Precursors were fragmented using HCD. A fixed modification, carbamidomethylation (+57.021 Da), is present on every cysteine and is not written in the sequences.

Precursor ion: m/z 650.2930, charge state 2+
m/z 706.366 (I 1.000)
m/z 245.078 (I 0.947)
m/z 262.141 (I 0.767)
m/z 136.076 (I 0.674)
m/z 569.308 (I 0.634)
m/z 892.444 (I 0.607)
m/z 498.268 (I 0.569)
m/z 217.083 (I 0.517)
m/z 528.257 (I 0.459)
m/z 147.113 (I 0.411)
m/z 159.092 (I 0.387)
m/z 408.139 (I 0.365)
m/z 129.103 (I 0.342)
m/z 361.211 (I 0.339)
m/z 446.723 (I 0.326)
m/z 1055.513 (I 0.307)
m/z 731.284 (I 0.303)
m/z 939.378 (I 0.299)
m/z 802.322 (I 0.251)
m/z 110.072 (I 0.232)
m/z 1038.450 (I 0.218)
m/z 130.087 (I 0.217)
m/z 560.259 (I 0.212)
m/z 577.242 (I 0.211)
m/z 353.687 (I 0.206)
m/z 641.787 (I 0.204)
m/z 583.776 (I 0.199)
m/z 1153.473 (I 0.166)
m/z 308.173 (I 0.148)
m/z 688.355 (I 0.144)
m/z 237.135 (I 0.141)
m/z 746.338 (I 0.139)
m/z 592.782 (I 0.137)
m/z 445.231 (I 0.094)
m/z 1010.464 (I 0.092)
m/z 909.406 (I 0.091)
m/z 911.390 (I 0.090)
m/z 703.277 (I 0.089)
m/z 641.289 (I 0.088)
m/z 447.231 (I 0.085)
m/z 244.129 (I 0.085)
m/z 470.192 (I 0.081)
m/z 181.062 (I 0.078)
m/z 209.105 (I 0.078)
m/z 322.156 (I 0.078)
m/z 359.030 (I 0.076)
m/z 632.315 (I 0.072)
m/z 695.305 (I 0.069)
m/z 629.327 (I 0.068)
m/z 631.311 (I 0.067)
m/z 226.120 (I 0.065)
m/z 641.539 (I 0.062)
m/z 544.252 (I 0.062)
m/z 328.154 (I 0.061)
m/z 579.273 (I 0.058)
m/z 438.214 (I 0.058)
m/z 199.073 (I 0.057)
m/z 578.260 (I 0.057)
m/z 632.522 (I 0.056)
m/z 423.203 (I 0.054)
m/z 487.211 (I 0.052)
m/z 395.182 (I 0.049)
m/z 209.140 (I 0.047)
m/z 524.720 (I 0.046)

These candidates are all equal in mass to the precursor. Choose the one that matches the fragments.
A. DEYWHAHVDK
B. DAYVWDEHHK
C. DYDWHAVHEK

Best fit: A

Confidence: very high
Peak annotations:
| m/z | ion |
|---|---|
| 110.07 | immonium H |
| 129.10 | y(1)-H2O |
| 130.09 | y(1)-NH3 |
| 136.08 | immonium Y |
| 147.11 | y(1) |
| 159.09 | immonium W |
| 209.11 | int HA |
| 209.14 | int HV-CO |
| 217.08 | a(2) |
| 237.14 | int HV |
| 244.13 | y(2)-H2O |
| 245.08 | b(2) |
| 262.14 | y(2) |
| 308.17 | int AHV |
| 353.69 | y(6)^2+ |
| 361.21 | y(3) |
| 395.18 | int WHA |
| 408.14 | b(3) |
| 423.20 | int AHVD |
| 438.21 | y(7)-NH3^2+ |
| 445.23 | int HAHV |
| 446.72 | y(7)^2+ |
| 470.19 | b(7)^2+ |
| 487.21 | int YWH |
| 498.27 | y(4) |
| 528.26 | y(8)^2+ |
| 569.31 | y(5) |
| 577.24 | b(9)^2+ |
| 583.78 | y(9)-H2O^2+ |
| 592.78 | y(9)^2+ |
| 641.29 | parent-H2O^2+ |
| 641.79 | parent-NH3^2+ |
| 688.36 | y(6)-H2O |
| 706.37 | y(6) |
| 731.28 | b(5) |
| 802.32 | b(6) |
| 892.44 | y(7) |
| 911.39 | a(7) |
| 939.38 | b(7) |
| 1038.45 | b(8) |
| 1055.51 | y(8) |
| 1153.47 | b(9) |